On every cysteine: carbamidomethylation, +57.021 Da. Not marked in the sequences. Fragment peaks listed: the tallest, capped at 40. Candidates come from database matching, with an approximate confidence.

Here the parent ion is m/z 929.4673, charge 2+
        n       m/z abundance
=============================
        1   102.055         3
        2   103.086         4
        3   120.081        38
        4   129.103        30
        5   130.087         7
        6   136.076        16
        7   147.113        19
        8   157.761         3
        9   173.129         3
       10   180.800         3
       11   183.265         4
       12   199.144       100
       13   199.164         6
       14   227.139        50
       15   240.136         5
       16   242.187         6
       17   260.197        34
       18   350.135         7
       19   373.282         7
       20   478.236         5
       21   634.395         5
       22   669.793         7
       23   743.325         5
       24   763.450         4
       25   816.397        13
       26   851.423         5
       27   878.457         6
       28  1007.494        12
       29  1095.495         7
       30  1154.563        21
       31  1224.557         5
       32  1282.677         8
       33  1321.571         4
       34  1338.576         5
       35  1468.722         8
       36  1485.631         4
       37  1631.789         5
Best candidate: [Delta:H(2)C(2)]-SIYGEKFEDENFILK - medium, 70%
Precursor neutral mass: 1856.920 Da
What each peak is: [(102.055, "immonium E"), (120.081, "immonium F"), (129.103, "y(1)-18"), (130.087, "y(1)-17"), (136.076, "immonium Y"), (147.113, "y(1)"), (199.144, "a(2)"), (227.139, "b(2)"), (242.187, "y(2)-18"), (260.197, "y(2)"), (350.135, "int. YGE"), (373.282, "y(3)"), (634.395, "y(5)"), (669.793, "b(11)(2+)"), (743.325, "b(12)(2+)"), (763.450, "y(6)"), (816.397, "y(13)(2+)"), (851.423, "b(7)"), (878.457, "y(7)"), (1007.494, "y(8)"), (1095.495, "b(9)"), (1154.563, "y(9)"), (1224.557, "b(10)"), (1282.677, "y(10)"), (1321.571, "b(11)-17"), (1338.576, "b(11)"), (1468.722, "y(12)"), (1485.631, "b(12)"), (1631.789, "y(13)")]

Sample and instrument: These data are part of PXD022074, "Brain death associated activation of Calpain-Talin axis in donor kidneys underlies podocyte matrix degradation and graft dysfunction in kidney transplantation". Sample species: Homo sapiens. The sample: run type: fraction series; material: kidney cortex biopsy, pooled; fraction: gel slice 22. Digestion of the proteins employed trypsin. Acquisition instrument: Q Exactive HF.